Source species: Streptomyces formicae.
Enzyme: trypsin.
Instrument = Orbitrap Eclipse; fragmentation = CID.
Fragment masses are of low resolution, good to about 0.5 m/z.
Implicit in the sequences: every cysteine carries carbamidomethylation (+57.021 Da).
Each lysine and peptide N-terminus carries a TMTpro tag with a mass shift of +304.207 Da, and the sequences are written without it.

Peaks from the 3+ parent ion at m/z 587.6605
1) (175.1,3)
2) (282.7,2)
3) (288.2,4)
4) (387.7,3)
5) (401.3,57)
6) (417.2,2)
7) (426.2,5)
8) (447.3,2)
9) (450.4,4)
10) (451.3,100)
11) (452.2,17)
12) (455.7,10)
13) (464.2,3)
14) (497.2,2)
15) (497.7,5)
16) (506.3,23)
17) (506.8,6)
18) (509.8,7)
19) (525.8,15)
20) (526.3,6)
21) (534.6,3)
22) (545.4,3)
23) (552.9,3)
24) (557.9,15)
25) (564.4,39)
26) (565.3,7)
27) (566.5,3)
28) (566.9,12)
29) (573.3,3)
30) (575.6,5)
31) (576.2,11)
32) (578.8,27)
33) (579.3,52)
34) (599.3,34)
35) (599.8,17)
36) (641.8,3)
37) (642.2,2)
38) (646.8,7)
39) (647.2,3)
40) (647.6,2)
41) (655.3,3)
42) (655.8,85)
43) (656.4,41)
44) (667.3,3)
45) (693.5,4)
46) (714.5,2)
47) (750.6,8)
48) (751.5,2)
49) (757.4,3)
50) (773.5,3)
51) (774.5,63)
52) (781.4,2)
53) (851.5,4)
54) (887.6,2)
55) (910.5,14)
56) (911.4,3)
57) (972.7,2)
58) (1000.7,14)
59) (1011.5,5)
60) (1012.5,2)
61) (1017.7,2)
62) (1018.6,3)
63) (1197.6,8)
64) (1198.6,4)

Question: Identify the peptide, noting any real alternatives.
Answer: FTNNETGEIK
Match confidence: 0.99

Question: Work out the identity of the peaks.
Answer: y1 451.3, y2 564.4, y3 693.5, y4 750.6, y5 851.5, y5++ 426.2, b3 667.3, b4 781.4, b5 910.5, b5++ 455.7, b6 1011.5, b6++ 506.3, b8 1197.6, b8++ 599.3, b7-H2O++ 525.8, b9++ or y9++ 655.8, y2 iso1 565.3, y4 iso1 751.5, b5 iso1 911.4, b6 iso1 1012.5, b8 iso1 1198.6

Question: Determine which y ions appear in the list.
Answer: y1, y2, y3, y4 and y5.

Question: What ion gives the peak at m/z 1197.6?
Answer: Assignment for m/z 1197.6: b8, i.e. the first 8 residues (FTNNETGE), charge 1+.

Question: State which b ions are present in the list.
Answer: b3, b4, b5, b6 and b8.

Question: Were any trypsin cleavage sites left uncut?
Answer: No missed sites.